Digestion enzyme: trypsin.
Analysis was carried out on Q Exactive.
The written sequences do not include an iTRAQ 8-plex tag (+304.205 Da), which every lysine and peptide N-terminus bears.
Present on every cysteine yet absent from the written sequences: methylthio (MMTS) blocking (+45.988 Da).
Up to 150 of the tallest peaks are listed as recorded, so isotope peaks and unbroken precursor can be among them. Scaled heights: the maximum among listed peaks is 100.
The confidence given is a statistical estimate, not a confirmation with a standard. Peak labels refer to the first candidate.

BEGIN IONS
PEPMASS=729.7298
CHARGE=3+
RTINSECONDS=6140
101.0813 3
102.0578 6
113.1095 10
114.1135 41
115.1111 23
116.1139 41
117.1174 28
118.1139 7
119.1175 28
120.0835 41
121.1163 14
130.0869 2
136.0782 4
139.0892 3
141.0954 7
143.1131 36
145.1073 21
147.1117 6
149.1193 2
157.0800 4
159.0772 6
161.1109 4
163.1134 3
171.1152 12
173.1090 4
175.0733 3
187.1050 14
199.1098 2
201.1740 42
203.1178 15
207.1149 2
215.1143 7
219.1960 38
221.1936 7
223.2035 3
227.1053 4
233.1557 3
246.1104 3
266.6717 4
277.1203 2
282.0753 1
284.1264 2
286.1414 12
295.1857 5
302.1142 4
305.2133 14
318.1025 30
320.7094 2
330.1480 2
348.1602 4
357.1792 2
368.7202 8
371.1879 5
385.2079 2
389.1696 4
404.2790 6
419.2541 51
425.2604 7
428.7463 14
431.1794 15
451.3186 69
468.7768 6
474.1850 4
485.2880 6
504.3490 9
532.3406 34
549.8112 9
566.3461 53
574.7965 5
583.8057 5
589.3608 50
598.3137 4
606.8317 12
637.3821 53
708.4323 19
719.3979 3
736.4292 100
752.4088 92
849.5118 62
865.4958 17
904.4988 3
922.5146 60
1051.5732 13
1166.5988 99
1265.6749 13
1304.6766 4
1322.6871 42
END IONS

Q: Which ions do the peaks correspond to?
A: 113.1095 = reporter ion, 114.1135 = reporter ion, 115.1111 = reporter ion, 116.1139 = reporter ion, 117.1174 = reporter ion, 118.1139 = reporter ion, 119.1175 = reporter ion, 121.1163 = reporter ion, 286.1414 = GLD internal, 305.2133 = cleaved tag, 357.1792 = GLDA internal, 385.2079 = DVGL internal, 419.2541 = b1, 431.1794 = ISDD internal, 451.3186 = y1, 504.3490 = a2, 532.3406 = b2, 566.3461 = y2, 589.3608 = b3, 637.3821 = y3, 708.4323 = a4, 719.3979 = b4-NH3, 736.4292 = b4, 752.4088 = y4, 849.5118 = b5, 865.4958 = y5, 904.4988 = y6-H2O, 922.5146 = y6, 1051.5732 = b7, 1166.5988 = b8, 1265.6749 = b9, 1304.6766 = b10-H2O, 1322.6871 = b10

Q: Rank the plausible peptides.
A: NIGFISDDVGLDADK
Probability correct: 0.99

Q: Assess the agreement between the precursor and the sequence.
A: Calculation gives m/z 729.7300, hence an error of -0.2 ppm.